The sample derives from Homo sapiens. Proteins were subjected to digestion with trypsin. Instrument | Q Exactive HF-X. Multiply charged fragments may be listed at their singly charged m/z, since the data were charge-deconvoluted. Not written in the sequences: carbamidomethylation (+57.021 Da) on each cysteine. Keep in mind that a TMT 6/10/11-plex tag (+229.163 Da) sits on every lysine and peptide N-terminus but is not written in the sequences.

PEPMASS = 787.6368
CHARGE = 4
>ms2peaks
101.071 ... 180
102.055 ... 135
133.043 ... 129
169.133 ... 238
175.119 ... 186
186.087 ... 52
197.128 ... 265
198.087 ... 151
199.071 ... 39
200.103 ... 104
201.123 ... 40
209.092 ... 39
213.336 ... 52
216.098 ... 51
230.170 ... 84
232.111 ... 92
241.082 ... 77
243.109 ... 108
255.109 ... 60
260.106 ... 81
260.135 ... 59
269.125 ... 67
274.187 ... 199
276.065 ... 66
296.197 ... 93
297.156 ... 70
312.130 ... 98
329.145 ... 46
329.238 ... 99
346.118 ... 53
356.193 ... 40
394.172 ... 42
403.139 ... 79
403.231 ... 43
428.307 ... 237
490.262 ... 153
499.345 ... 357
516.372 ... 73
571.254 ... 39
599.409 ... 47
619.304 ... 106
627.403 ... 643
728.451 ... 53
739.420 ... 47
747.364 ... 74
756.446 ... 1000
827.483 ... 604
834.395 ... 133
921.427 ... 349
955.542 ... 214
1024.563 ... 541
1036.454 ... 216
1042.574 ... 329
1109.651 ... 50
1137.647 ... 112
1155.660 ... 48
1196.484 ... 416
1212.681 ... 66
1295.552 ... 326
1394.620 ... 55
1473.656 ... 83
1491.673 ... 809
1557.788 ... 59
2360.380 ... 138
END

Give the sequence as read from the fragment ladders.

The precursor has m/z 787.6368 and charge 4+, which gives a neutral mass of 3146.518 Da.

Reading the y ions from the C-terminus, with water plus a proton (19.018) as the start:
y1 175.119: +156.101 = R
y2 274.187: +99.068 = V
y3 403.231: +129.044 = E
y4 490.262: +87.031 = S
y5 619.304: +129.042 = E
y6 747.364: +128.060 = Q
y7 834.395: +87.031 = S
y8 921.427: +87.032 = S
y9 1036.454: +115.027 = D
y10 1196.484: +160.030 = C(+57.02)
y11 1295.552: +99.068 = V
y12 1394.620: +99.068 = V
y13 1491.673: +97.053 = P
Last y ion to MH+: 1655.85 = a gap of unknown composition

We read the b series from the N-terminus, starting from a proton (1.007):
b1 329.238: +328.231 = V with the terminal +229.16
b2 428.307: +99.069 = V
b3 499.345: +71.038 = A
b4 627.403: +128.058 = Q
b5 756.446: +129.043 = E
b6 827.483: +71.037 = A
b7 955.542: +128.059 = Q
b8 1042.574: +87.032 = S
b9 1155.660: +113.086 = L/I
b10 1212.681: +57.021 = G
b 1557.788: +345.107 = a gap of unknown composition

Joining the ladders at b 1557.788 and y 1491.673: 99.07 = V

These steps get as far as VVAQEAQSLG{345.107}VPVVCDSSQESEVR, leaving the gaps open. Any L could be I.

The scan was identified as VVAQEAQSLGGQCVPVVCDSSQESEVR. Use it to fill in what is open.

- GQC(cam): calculated 345.111, observed 345.107
Calculated mass 3146.518 Da; observed 3146.518 Da.

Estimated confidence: firm
Ion assignments:
  175.119 y1 +R
  274.187 y2 +V
  403.231 y3 +E
  490.262 y4 +S
  619.304 y5 +E
  747.364 y6 +Q
  834.395 y7 +S
  921.427 y8 +S
  1036.454 y9 +D
  1196.484 y10 +C
  1295.552 y11 +V
  1394.620 y12 +V
  1491.673 y13 +P
  329.238 b1 +V
  428.307 b2 +V
  499.345 b3 +A
  627.403 b4 +Q
  756.446 b5 +E
  827.483 b6 +A
  955.542 b7 +Q
  1042.574 b8 +S
  1155.660 b9 +L
  1212.681 b10 +G
  1557.788 b13 +GQC
  1473.656 y13-H2O
  739.420 b5-NH3
  1024.563 b8-H2O
  1137.647 b9-H2O
  599.409 a4
  728.451 a5
  169.133 internal VP-CO
  186.087 internal GQ
  197.128 internal VP
  198.087 internal QS-H2O
  200.103 internal AQ
  201.123 internal SL
  216.098 internal QS
  232.111 internal CV-CO
  243.109 internal GGQ
  260.106 internal CV
  276.065 internal CD
  296.197 internal VPV
  329.145 internal AQE
  346.118 internal GQC
  356.193 internal LGGQ
  403.139 internal GGQC
  571.254 internal PVVCD
  101.071 immonium Q
  102.055 immonium E
  133.043 immonium C(cam)
  230.170 intact tag